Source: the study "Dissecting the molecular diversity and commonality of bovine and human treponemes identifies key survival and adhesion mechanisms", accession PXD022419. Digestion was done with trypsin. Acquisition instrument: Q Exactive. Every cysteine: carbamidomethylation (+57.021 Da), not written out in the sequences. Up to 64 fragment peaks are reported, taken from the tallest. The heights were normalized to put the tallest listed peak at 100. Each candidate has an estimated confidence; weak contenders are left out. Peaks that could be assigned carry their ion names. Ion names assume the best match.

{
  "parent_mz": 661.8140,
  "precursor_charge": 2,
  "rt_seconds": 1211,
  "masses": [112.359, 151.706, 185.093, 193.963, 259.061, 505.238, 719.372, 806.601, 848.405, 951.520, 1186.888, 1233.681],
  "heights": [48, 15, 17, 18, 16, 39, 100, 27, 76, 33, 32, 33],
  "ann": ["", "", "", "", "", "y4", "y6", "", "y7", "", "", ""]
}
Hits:
1) SGTTQETLSNER [probable]
Mods: none; Intensity explained: 48%; Protein: Glucose-6-phosphate isomerase (pgi, S6A839)